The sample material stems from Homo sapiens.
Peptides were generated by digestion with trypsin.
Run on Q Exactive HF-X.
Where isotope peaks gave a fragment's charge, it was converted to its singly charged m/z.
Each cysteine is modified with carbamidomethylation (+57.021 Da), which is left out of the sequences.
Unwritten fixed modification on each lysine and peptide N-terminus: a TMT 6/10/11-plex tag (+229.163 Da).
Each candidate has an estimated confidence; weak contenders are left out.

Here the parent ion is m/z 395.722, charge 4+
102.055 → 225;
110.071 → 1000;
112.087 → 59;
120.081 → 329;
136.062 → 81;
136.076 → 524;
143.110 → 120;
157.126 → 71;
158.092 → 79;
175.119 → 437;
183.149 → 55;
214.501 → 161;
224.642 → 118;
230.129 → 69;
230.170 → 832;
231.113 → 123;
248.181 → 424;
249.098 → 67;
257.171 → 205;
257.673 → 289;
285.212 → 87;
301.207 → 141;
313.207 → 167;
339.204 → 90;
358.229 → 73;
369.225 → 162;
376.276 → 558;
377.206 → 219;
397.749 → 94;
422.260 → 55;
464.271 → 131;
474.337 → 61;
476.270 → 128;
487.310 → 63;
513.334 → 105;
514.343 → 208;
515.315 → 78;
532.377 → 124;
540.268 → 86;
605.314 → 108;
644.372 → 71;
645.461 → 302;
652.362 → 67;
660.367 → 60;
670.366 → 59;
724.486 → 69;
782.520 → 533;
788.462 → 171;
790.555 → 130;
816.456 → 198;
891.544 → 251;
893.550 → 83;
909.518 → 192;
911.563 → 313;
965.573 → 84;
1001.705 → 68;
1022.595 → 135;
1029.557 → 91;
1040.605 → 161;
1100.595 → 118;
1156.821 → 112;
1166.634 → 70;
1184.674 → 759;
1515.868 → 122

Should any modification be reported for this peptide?
Yes, this peptide has oxidation on M1.

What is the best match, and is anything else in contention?
M[Oxidation]YEEHLKR, 0.99

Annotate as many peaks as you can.
- 102.055: imm(E)
- 110.071: imm(H)
- 112.087: imm(R-NH3)
- 136.076: imm(Y)
- 158.092: y1-NH3+
- 175.119: y1+
- 230.170: cleaved tag
- 377.206: b1+
- 476.270: b2-CH4SO+
- 532.377: y2+
- 540.268: b2+
- 605.314: b3-CH4SO+
- 645.461: y3+
- 782.520: y4+
- 893.550: y5-H2O+
- 911.563: y5+
- 1022.595: y6-H2O+
- 1040.605: y6+

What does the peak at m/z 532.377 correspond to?
The signal at m/z 532.377 is annotated y2+: the last 2 residues (KR), charge 1+.